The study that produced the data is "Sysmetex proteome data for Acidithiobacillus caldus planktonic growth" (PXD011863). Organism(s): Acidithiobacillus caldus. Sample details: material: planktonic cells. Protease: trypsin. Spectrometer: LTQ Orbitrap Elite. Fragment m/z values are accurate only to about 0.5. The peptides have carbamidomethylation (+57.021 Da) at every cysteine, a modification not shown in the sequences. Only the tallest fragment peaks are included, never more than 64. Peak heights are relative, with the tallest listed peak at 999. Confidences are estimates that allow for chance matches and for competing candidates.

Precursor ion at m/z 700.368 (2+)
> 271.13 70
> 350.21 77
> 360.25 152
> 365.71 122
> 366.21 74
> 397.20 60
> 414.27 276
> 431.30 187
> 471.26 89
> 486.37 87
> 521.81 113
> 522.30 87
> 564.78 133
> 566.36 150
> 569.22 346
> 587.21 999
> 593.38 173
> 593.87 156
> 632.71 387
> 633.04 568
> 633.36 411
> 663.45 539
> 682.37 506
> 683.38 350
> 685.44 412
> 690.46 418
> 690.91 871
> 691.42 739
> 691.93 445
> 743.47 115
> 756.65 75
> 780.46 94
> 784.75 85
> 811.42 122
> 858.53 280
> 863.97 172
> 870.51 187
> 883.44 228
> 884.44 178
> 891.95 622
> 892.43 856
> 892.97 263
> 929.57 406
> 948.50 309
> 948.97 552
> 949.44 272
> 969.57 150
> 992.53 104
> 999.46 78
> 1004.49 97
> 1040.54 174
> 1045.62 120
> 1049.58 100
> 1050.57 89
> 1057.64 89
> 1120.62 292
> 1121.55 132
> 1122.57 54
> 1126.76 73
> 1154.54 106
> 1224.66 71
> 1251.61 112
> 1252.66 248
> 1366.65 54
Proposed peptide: ASLAQAEANLANAR - 0.99
Modified residues: none | Cleavages seen: 7 of 13 | Protein match: Efflux transporter periplasmic adaptor subunit (BAE27_14425, A0A1E7YJA6) | Protein positions: 110-123 | Protein's organism: Acidithiobacillus caldus | Precursor neutral mass: 1398.721 Da | Order not shown by the fragments: A1-L3, E7-L10, A13-R14
Matched peaks:
360.25 y(3)
414.27 y(4)-NH3
431.30 y(4)
471.26 b(5)
564.78 y(11)^2
690.91 prec-H2O^2
858.53 y(8)
929.57 y(9)
969.57 b(10)
1040.54 b(11)
1057.64 y(10)
1126.76 a(12)
1154.54 b(12)
1224.66 y(12)-NH3